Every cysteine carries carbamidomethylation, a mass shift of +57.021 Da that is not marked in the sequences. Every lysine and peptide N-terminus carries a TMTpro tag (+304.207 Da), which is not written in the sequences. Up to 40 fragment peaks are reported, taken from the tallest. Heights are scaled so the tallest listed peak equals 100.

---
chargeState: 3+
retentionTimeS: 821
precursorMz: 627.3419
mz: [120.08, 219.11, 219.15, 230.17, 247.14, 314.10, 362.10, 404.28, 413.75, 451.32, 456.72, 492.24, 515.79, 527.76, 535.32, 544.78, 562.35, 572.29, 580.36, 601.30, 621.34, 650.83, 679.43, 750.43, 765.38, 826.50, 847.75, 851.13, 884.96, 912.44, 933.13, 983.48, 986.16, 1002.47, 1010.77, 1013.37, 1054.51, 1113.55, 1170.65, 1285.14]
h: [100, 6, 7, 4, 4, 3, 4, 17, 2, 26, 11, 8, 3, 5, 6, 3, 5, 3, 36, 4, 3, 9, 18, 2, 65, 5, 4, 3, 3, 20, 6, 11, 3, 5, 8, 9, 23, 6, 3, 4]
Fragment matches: immonium F at 120.08, FA internal at 219.11, FV-CO internal at 219.15, FV internal at 247.14, MDD internal at 362.10, b1 at 404.28, y4++ at 413.75, y1 at 451.32, b2 at 535.32, y2-H2O at 562.35, y2 at 580.36, prec-H2O+++ at 621.34, y3 at 679.43, b4 at 765.38, y4 at 826.50, b5 at 912.44, b6 at 983.48, b7 at 1054.51
Best match: VMDDFAAFVEK (confident)
PTMs: only the fixed ones; Calculated monoisotopic mass: 1879.0047 Da; Precursor error: -0.4 ppm; Share of listed intensity explained: 77%; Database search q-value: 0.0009; Source protein: Albumin (ALB, P02768); Residues: 571-581; Species: Homo sapiens; Residues whose order the peaks leave open: none

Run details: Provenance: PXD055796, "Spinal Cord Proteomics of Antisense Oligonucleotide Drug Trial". Sample: Homo sapiens. Experimental condition: run type: fraction series; material: spinal cord tissue; extract: high-pH reversed-phase peptide fraction; fraction: 86. Proteins were cut into peptides with trypsin. Which instrument and fragmentation? Orbitrap Astral and HCD.